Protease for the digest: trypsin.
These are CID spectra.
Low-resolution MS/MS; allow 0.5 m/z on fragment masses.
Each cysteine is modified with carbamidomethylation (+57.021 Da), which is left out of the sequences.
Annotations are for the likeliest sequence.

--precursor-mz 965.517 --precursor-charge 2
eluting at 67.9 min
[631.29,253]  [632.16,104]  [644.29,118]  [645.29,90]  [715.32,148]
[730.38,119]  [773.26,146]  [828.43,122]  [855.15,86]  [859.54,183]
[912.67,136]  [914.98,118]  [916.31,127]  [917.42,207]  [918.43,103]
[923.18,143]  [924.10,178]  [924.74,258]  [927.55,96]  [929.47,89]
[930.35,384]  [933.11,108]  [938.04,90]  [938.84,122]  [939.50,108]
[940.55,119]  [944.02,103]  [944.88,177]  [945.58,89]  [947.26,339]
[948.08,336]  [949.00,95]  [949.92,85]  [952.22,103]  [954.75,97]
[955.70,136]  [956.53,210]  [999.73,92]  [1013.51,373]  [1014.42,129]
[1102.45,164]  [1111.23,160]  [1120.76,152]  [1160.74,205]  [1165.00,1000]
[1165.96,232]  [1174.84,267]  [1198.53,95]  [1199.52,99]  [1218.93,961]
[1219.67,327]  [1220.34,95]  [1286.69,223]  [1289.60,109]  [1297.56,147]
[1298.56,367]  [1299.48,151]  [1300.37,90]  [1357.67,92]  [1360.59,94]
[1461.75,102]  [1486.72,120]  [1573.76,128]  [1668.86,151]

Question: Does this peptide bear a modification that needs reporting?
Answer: No, there is none to report.

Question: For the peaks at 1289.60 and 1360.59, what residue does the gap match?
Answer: The spacing comes out at 70.99. That corresponds to alanine (A), residue mass 71.04.

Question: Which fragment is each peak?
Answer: {"644.29": "y6", "715.32": "y7 +A", "828.43": "y8 +L", "1013.51": "y10 +GQ", "1289.60": "y12 +EF", "1360.59": "y13 +A", "1461.75": "y14 +T", "930.35": "y18 2+", "917.42": "b9", "1102.45": "b11 +GQ", "1286.69": "b13 +LA", "1357.67": "b14 +A", "1486.72": "b15 +E", "1573.76": "b16 +S", "939.50": "y9-NH3", "1198.53": "b12-NH3", "1668.86": "b17-H2O", "918.43": "b9 isotope", "1014.42": "y10 isotope"}

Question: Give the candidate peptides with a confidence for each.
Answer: AAVVQTAEFGQLAAESLPK (prob. 0.99)

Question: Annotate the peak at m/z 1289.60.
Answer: Ion: y12. m/z: 1289.60. Corresponds to the last 12 residues (EFGQLAAESLPK), charge 1+.

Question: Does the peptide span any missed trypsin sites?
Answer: It has none.